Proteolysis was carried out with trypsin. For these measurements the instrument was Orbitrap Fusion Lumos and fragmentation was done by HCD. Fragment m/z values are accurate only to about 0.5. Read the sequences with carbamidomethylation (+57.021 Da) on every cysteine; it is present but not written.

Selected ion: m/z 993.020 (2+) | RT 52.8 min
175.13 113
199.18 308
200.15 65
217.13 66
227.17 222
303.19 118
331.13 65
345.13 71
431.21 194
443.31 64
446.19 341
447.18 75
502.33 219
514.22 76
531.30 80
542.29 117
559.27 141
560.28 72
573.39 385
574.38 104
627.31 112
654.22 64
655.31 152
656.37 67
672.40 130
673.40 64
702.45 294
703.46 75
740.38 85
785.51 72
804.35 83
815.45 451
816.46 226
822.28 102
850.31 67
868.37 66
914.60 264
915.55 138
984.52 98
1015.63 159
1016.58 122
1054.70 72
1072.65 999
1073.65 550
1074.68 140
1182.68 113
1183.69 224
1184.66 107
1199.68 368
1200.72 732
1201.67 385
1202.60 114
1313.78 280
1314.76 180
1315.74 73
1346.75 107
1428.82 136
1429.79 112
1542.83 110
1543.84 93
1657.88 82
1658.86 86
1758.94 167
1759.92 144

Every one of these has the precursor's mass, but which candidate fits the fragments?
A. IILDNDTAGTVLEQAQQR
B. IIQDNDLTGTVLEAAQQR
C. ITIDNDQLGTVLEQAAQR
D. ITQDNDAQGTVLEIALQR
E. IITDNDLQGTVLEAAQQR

E
b and y ions matched to peaks: 9 for A, 12 for B, 14 for C, 3 for D and 20 for E.

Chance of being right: 99%
Ion assignments:
175.13 → y1
199.18 → a2
227.17 → b2
303.19 → y2
431.21 → y3
443.31 → b4
502.33 → y4
573.39 → y5
574.38 → y5 13C
655.31 → b6-NH3
656.37 → b6-NH3 13C
672.40 → b6
673.40 → b6 13C
702.45 → y6
703.46 → y6 13C
785.51 → b7
815.45 → y7
816.46 → y7 13C
914.60 → y8
915.55 → y8 13C
1015.63 → y9
1016.58 → y9 13C
1072.65 → y10
1073.65 → y10 13C
1182.68 → y11-H2O
1183.69 → y11-NH3
1184.66 → y11-NH3 13C
1200.72 → y11
1201.67 → y11 13C
1313.78 → y12
1314.76 → y12 13C
1428.82 → y13
1429.79 → y13 13C
1542.83 → y14
1543.84 → y14 13C
1657.88 → y15
1658.86 → y15 13C
1758.94 → y16
1759.92 → y16 13C